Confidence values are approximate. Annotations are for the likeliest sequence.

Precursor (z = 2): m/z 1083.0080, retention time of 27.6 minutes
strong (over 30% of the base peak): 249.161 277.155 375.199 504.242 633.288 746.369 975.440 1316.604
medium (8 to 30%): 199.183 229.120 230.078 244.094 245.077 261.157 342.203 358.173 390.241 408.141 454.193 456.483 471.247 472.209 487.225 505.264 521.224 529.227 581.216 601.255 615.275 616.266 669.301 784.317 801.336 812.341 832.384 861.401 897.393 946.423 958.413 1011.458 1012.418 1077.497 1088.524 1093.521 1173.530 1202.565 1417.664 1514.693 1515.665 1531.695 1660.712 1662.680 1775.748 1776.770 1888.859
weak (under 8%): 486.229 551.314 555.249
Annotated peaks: 229.12: internal-LD, 230.08: internal-ND, 244.09: internal-EN, 245.08: internal-DE, 249.16: a2, 261.16: y2, 277.16: b2, 342.20: internal-LLD, 358.17: y3-NH3, 375.20: y3, 390.24: b3, 471.25: internal-LLDE, 486.23: y4-H2O, 504.24: y4, 505.26: b4, 615.28: y5-H2O, 616.27: y5-NH3, 633.29: y5, 746.37: y6, 832.38: b7-NH3, 861.40: y7, 946.42: b8-NH3, 958.41: y8-NH3, 975.44: y8, 1077.50: b9, 1088.52: y9, 1173.53: b10-NH3, 1202.57: y10, 1316.60: y11, 1417.66: y12, 1514.69: b13-H2O, 1531.70: y13, 1660.71: y14, 1775.75: y15, 1888.86: y16
Interpretation: YLLDENTNNINDIEENNK
Confidence: 99%
Also possible: -
Monoisotopic mass: 2163.9920 Da; Error: +4.4 ppm; Bonds covered: 15 of 17; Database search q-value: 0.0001; Neutral mass: 2164.001 Da; Order not fixed by the main ion series: Y1-L2, N17-K18

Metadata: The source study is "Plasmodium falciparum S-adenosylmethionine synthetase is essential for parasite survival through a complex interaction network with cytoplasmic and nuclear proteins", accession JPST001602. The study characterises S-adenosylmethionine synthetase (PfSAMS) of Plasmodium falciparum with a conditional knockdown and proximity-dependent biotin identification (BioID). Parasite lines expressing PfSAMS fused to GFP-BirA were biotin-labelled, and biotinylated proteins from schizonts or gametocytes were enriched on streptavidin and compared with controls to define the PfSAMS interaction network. Conditions of this sample: organism: Plasmodium falciparum; strain: NF54; extract: streptavidin pull-down of biotinylated proteins; method: nanoLC-MS/MS Orbitrap Exploris 480 DDA positive mode. Digestion: trypsin. Fragmentation = HCD.